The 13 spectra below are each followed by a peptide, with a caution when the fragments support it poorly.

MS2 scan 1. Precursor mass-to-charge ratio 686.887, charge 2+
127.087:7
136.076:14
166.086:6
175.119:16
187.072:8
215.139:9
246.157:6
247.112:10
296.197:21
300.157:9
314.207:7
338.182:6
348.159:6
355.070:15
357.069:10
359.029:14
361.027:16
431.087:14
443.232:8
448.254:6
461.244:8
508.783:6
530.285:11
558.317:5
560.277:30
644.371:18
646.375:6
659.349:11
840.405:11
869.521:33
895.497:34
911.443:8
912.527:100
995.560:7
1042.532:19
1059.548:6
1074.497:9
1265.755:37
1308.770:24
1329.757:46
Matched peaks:
175.119 → y1 +R
644.371 → y6
912.527 → y8 +PK(+43.01)
530.285 → y9 2+ +M(+15.99)
215.139 → b2 +LT
314.207 → b3 +V
461.244 → b4 +M(+15.99)
895.497 → y8-NH3
448.254 → y8-NH3 2+
995.560 → y9-CH4SO
1042.532 → y9-NH3
296.197 → b3-H2O
443.232 → b4-H2O
247.112 → internal-VM(+15.99)
348.159 → internal-TVM(+15.99)
Rank 1: LTVM(+15.99)PK(+43.01)SSPVVR
Assignment confidence: low, 40%

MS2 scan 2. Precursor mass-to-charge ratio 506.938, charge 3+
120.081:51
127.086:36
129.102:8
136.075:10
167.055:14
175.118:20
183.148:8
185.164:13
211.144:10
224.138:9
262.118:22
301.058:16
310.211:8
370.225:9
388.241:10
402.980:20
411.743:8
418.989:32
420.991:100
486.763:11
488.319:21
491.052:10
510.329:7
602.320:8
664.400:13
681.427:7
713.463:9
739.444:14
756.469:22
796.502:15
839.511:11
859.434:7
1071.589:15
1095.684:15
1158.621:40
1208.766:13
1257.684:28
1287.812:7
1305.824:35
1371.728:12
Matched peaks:
175.118 → y1 +R
388.241 → y3 +GR
859.434 → y7
486.763 → y8 2+ +I
1071.589 → y9 +V
1158.621 → y10 +S
1257.684 → y11 +V
1371.728 → y12 +N
262.118 → b2 +FN
120.081 → imm F
Rank 1: FNVSVIVEQN(+0.98)GRR
Assignment confidence: fairly high, 90%
Formula: C65H107N21O21; Matched intensity: 30%

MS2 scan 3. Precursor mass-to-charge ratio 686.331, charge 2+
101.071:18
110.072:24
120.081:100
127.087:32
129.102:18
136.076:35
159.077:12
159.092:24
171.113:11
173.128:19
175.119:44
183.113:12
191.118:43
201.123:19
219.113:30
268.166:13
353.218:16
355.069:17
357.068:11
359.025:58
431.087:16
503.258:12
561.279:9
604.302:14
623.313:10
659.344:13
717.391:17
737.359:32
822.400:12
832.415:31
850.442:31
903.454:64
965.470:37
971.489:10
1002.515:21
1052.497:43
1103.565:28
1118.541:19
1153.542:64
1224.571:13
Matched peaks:
175.119 → y1 +R
623.313 → y4 +D(+57.02)LY
737.359 → y5 +N
850.442 → y6 +L
965.470 → y7 +D
1052.497 → y8 +S
1153.542 → y9 +T
1224.571 → y10 +A
219.113 → b2 +FA
191.118 → a2
120.081 → imm F
136.076 → imm Y
Rank 1: FATSDLND(+57.02)LYR
Assignment confidence: medium, 70%

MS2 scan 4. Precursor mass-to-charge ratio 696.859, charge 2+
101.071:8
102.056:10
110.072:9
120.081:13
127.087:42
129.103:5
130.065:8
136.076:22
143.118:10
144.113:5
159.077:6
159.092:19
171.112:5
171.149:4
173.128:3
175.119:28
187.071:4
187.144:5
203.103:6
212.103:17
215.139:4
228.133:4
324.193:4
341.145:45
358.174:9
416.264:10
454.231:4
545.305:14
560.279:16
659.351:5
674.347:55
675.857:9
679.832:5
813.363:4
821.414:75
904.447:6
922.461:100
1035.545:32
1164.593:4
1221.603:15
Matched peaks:
175.119 → y1 +R
416.264 → y4 +GAL
545.305 → y5 +E
674.347 → y6 +E
821.414 → y7 +F
922.461 → y8 +T
1035.545 → y9 +L
1164.593 → y10 +E
1221.603 → y11 +G
358.174 → b3 +K(+43.01)GE
904.447 → y8-H2O
212.103 → b2-NH3
341.145 → b3-NH3
454.231 → b4-NH3
144.113 → a1
159.077 → internal-GE-CO
187.071 → internal-GE
187.144 → internal-LT-CO
215.139 → internal-LT
102.056 → imm E
120.081 → imm F
Rank 1: K(+43.01)GELTFEEGALR
Assignment confidence: medium, 80%
Close rivals: (+43.01)-KGELTFEEGALR (very low, 10%)
Positional isomers that this scan does not fully resolve.

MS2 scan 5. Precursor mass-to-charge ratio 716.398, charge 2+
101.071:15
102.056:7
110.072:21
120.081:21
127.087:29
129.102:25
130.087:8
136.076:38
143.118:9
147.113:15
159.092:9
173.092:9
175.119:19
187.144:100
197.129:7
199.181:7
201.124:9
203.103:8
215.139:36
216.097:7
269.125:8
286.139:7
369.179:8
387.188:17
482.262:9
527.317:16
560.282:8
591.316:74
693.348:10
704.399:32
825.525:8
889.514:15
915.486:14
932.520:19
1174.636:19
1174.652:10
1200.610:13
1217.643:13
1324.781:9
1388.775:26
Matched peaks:
147.113 → y1 +K
591.316 → y5
704.399 → y6 +L
932.520 → y8 +GK(+43.01)
1217.643 → y11 +GDL
215.139 → b2 +TL
387.188 → b4 +GD
129.102 → y1-H2O
130.087 → y1-NH3
527.317 → y5-CH4SO
915.486 → y8-NH3
1200.610 → y11-NH3
197.129 → b2-H2O
369.179 → b4-H2O
482.262 → b5-H2O
187.144 → a2
201.124 → internal-SL
286.139 → internal-LGD
Rank 1: TLGDLGK(+43.01)LPM(+15.99)SLK
Assignment confidence: fairly high, 90%
Formula: C62H110N16O20S; Matched intensity: 57%

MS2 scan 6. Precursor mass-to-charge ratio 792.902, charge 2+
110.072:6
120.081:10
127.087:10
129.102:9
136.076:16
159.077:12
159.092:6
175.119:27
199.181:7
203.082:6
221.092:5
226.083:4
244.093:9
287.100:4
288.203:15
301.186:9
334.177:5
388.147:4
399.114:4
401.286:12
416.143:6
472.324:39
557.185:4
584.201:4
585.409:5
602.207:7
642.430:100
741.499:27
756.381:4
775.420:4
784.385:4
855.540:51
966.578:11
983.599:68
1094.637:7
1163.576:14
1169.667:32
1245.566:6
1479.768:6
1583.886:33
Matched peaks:
175.119 → y1 +R
288.203 → y2 +L
401.286 → y3 +L
472.324 → y4 +A
585.409 → y5 +I
642.430 → y6 +G
741.499 → y7 +V
855.540 → y8 +N
983.599 → y9 +Q
1169.667 → y10 +E(+57.02)
287.100 → b3 +GDN
416.143 → b4 +E
602.207 → b5 +E(+57.02)
966.578 → y9-NH3
399.114 → b4-NH3
584.201 → b5-H2O
388.147 → a4
784.385 → precursor-NH3 2+
226.083 → internal-NE-H2O
244.093 → internal-NE
Rank 1: GDNEE(+57.02)QNVGIALLR
Assignment confidence: medium, 75%

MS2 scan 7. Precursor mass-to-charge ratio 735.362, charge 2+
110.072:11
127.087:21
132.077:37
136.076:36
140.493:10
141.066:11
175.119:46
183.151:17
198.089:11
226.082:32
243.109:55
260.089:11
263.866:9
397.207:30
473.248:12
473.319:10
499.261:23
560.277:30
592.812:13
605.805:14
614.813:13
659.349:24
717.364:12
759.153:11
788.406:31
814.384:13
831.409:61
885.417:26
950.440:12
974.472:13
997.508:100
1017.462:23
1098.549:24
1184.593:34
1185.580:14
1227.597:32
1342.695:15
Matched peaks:
175.119 → y1 +R
831.409 → y6
1017.462 → y8 +AD
1227.597 → y10 +PL
243.109 → b2 +NQ
814.384 → y6-NH3
605.805 → y10-NH3 2+
226.082 → b2-NH3
397.207 → internal-PLAD
Rank 1: NQPLADPDLC(+57.02)K(+43.01)R
Assignment confidence: very low, 35%

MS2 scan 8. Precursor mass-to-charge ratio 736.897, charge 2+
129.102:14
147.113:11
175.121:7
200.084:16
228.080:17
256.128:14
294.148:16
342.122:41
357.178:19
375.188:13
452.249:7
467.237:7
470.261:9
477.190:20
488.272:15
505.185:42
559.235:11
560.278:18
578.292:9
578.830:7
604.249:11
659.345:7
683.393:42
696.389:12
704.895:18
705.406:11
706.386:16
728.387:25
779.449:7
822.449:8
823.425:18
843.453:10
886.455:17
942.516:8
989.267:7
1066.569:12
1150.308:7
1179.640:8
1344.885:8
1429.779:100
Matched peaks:
147.113 → y1 +K
294.148 → y2 +M(+15.99)
578.292 → y5 +GNI
886.455 → y7 +HK(+43.01)
375.188 → b4
488.272 → b5 +L
1066.569 → b10
1179.640 → b11 +I
129.102 → y1-H2O
256.128 → b3-H2O
357.178 → b4-H2O
470.261 → b5-H2O
706.386 → b7-H2O
704.895 → precursor-CH4SO 2+
728.387 → precursor-NH3 2+
Rank 1: SSVTLVHK(+43.01)GNIM(+15.99)K
Assignment confidence: low, 45%

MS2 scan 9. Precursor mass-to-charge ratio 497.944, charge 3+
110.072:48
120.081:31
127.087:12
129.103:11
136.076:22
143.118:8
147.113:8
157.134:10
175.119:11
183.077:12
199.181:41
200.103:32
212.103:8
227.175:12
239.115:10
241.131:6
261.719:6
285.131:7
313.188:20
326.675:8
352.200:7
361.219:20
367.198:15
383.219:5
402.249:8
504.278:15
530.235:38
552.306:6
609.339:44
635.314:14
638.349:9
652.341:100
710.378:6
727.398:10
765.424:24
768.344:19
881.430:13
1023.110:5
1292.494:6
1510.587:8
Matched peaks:
147.113 → y1 +K
367.198 → y3 +GY
652.341 → y6 +GGK(+43.01)
326.675 → y6 2+
765.424 → y7 +L
383.219 → y7 2+
200.103 → b2 +AQ
313.188 → b3 +L
727.398 → b7
129.103 → y1-H2O
635.314 → y6-NH3
183.077 → b2-NH3
638.349 → b6-H2O
710.378 → b7-NH3
199.181 → internal-LL-CO
227.175 → internal-LL
136.076 → imm Y
Rank 1: AQLLTEALGGK(+43.01)GYK
Assignment confidence: low, 40%

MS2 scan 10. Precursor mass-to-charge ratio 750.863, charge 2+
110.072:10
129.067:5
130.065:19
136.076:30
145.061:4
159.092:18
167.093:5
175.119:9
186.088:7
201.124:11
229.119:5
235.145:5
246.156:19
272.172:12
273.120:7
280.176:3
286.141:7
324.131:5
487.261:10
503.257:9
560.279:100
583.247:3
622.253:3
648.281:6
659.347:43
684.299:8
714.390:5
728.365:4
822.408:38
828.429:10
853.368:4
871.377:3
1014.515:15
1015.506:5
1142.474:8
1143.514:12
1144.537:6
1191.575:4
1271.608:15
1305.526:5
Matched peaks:
175.119 → y1 +R
272.172 → y2 +P
487.261 → y4 +SQ
714.390 → y6 +NI
828.429 → y7 +N
1014.515 → y8 +W
1271.608 → y11 +GAE
229.119 → b2 +VE
286.141 → b3 +G
201.124 → a2
159.092 → imm W
Rank 1: VEGAEWNNISQPR picked at isotope +1
Assignment confidence: high, 99%
Formula: C64H98N20O22; Matched intensity: 23%

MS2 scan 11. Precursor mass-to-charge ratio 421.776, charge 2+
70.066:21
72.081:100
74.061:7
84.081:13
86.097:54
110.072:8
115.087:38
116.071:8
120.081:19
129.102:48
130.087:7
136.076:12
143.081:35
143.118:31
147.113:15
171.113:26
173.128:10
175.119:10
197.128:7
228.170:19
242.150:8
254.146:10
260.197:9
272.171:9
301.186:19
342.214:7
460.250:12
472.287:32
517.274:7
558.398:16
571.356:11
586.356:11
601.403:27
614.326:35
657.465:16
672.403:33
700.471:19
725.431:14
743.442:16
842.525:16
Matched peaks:
147.113 → y1 +K
260.197 → y2 +L
601.403 → y5 +AK(+43.01)V
700.471 → y6 +V
143.081 → b2 +AA
242.150 → b3 +V
129.102 → y1-H2O
130.087 → y1-NH3
115.087 → a2
342.214 → internal-VAK(+43.01)
72.081 → imm V
84.081 → imm K-NH3
86.097 → imm L/I
Rank 1: AAVAK(+43.01)VLK
Assignment confidence: fairly high, 90%
Formula: C38H71N11O10; Matched intensity: 47%

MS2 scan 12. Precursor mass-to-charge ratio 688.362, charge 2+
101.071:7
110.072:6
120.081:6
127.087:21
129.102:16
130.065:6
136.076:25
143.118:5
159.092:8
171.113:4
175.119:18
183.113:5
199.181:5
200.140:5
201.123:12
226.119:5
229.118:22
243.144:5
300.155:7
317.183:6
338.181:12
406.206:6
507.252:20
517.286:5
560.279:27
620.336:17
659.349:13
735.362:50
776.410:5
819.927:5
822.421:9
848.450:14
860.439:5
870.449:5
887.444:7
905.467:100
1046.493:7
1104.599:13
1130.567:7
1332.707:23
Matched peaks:
175.119 → y1 +R
406.206 → y4 +SSG
507.252 → y5 +T
620.336 → y6 +I
735.362 → y7 +D
848.450 → y8 +I
905.467 → y9 +G
229.118 → b2 +LD
300.155 → b3 +A
201.123 → a2
143.118 → internal-GI-CO
171.113 → internal-GI
243.144 → internal-AK(+43.01)
Rank 1: LDAK(+43.01)GIDITSSGR
Assignment confidence: fairly high, 90%
Formula: C56H98N18O22; Matched intensity: 51%

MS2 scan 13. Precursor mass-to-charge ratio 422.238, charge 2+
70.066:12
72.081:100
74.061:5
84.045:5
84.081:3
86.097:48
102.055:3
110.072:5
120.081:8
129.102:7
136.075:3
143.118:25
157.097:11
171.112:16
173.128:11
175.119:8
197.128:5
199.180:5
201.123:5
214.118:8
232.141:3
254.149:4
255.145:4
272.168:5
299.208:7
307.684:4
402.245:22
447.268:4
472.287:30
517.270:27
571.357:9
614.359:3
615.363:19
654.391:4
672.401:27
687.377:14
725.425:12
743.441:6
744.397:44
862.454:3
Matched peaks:
175.119 → y1 +R
232.141 → y2 +G
402.245 → y4 +GI
517.270 → y5 +N(+0.98)
687.377 → y7 +GI
744.397 → y8 +G
157.097 → b2 +VG
214.118 → b3 +G
129.102 → a2
143.118 → internal-GI-CO
171.112 → internal-GI
72.081 → imm V
86.097 → imm L/I
Rank 1: VGGIN(+0.98)GIGR
Assignment confidence: high, 99%
Formula: C35H62N12O12; Matched intensity: 61%

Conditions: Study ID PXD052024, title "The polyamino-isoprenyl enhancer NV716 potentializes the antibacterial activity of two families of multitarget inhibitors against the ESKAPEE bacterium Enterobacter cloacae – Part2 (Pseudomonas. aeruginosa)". Sample: Pseudomonas aeruginosa BWHPSA046. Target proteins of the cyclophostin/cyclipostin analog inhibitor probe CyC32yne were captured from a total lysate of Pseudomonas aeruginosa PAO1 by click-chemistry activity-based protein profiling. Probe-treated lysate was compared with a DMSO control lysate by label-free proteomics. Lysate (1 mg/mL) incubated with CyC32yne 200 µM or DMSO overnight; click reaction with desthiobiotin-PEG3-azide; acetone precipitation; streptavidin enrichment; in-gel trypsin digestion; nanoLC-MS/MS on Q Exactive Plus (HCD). Digestion: trypsin. Spectra from Q Exactive Plus. The peak lists were processed by MaxQuant, which moves fragments of known charge to their 1+ m/z.